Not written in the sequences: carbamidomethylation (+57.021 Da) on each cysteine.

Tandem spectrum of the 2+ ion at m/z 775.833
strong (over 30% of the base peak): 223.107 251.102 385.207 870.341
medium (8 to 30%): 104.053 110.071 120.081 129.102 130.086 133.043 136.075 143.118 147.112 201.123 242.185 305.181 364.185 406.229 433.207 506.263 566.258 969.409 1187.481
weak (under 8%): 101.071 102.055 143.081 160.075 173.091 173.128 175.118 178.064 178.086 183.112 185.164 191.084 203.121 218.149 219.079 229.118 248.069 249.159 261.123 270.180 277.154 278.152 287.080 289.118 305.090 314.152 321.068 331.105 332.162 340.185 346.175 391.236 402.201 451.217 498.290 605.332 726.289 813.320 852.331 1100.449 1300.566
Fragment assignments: 147.112: y1 +K; 218.149: y2 +A; 305.181: y3 +S; 406.229: y4 +T; 566.258: y5 +C; 726.289: y6 +C; 813.320: y7 +S; 870.341: y8 +G; 969.409: y9 +V; 1100.449: y10 +M; 1187.481: y11 +S; 1300.566: y12 +L; 251.102: b2 +SY; 364.185: b3 +L; 451.217: b4 +S; 129.102: y1-H2O; 130.086: y1-NH3; 201.123: y2-NH3; 852.331: y8-H2O; 346.175: b3-H2O; 433.207: b4-H2O; 223.107: a2; 191.084: internal-SM-CO; 219.079: internal-SM; 248.069: internal-SC; 249.159: internal-YL-CO; 277.154: internal-YL; 287.080: internal-GSC-H2O; 305.090: internal-GSC; 314.152: internal-LSM-H2O; 321.068: internal-CC; 332.162: internal-LSM; 104.053: imm(M); 133.043: imm(C(cam)); 136.075: imm(Y)
ID: SYLSMVGSCCTSAK
Posterior probability: 99%
Next best: none in contention
Theoretical neutral mass: 1549.6575 Da
Source protein: Vitamin D-binding protein (Gc, P04276)
Taxon: Rattus norvegicus
Precursor neutral mass: 1549.651 Da

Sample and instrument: This one is from Rattus norvegicus. The sample: method: nanoLC-MS/MS, data-dependent acquisition, label-free. Proteins were digested with trypsin.